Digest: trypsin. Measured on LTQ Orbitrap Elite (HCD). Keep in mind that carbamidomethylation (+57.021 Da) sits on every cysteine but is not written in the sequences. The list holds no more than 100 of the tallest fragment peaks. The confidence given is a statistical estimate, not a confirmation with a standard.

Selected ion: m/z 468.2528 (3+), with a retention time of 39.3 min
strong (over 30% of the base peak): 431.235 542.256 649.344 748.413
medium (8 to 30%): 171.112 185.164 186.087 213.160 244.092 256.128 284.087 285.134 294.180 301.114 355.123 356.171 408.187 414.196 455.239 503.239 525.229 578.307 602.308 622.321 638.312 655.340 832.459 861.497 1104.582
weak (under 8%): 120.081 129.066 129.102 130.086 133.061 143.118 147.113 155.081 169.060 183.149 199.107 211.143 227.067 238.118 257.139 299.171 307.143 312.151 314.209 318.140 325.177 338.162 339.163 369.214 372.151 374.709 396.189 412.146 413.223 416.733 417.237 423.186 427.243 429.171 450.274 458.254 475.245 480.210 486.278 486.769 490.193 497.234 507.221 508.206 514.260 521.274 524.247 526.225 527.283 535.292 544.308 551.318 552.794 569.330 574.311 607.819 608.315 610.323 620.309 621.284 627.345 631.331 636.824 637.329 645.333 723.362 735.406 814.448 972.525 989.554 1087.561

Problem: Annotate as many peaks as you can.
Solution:
147.113  y1
294.180  y2
431.235  y3
578.307  y4
649.344  y5
325.177  y5++
748.413  y6
374.709  y6++
861.497  y7
989.554  y8
1104.582  y9
552.794  y9++
645.333  y11++
171.112  b2
299.171  b3
414.196  b4
542.256  b5
655.340  b6
129.102  y1-H2O
130.086  y1-NH3
486.769  y8-NH3++
1087.561  y9-NH3
607.819  y10-H2O++
608.315  y10-NH3++
636.824  y11-NH3++
396.189  b4-H2O
524.247  b5-H2O
525.229  b5-NH3
637.329  b6-H2O
638.312  b6-NH3
620.309  b11-NH3++
143.118  a2
514.260  a5
627.345  a6
185.164  internal-IV-CO
186.087  internal-GQ
213.160  internal-IV
244.092  internal-QD
257.139  internal-FH-CO
285.134  internal-FH
301.114  internal-GQD
356.171  internal-AFH
372.151  internal-QDQ
429.171  internal-GQDQ
455.239  internal-VAFH
503.239  internal-AFHF
120.081  immonium F

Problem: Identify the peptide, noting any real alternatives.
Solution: {"LGQDQIVAFHFK": "very high"}

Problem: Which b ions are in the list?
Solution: b2, b3, b4, b5 and b6.